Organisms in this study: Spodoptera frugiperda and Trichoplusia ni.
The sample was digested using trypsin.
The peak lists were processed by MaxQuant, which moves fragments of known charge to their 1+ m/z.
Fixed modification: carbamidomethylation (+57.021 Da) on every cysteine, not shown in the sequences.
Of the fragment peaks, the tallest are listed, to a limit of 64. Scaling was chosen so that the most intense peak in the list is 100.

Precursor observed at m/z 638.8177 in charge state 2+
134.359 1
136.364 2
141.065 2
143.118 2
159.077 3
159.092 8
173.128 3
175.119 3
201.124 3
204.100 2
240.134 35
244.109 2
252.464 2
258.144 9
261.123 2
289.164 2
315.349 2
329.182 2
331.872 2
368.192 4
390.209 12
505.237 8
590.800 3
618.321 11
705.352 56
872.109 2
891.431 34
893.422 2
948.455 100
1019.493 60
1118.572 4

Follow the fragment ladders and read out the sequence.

Precursor at m/z 638.8177 and 2+, hence neutral mass 1275.621 Da.

y series, read from the C-terminus, beginning at water plus a proton (19.018):
y1 175.119: +156.101 = R
y2 289.164: +114.045 = N
y3 390.209: +101.045 = T
y4 505.237: +115.028 = D
y5 618.321: +113.084 = L/I
y6 705.352: +87.031 = S
y7 891.431: +186.079 = W
y8 948.455: +57.024 = G
y9 1019.493: +71.038 = A
Whole peptide (MH+) minus the last y ion: 257.14 = possibly A + W, or E + K, or R + T

b ladder from the N-terminus, baseline proton = 1.007:
b2 159.077: +158.070 = possibly A + S, or G + T
b3 258.144: +99.067 = V
b4 329.182: +71.038 = A

What the steps support is [158.070]VAGWSLDTNR; they leave the rest open. Read L as L or I.

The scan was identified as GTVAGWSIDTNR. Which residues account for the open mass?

Gap 158.070 -> GT (158.069)
Peptide mass: 1275.621 Da (calculated).

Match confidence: 99%
Peaks accounted for: [(141.065, "b2-18"), (159.077, "b2"), (159.092, "imm(W)"), (173.128, "int. TV-28"), (175.119, "y1"), (201.124, "int. TV"), (240.134, "b3-18"), (244.109, "int. GW"), (258.144, "b3"), (289.164, "y2"), (329.182, "b4"), (368.192, "b5-18"), (390.209, "y3"), (505.237, "y4"), (618.321, "y5"), (705.352, "y6"), (891.431, "y7"), (948.455, "y8"), (1019.493, "y9")]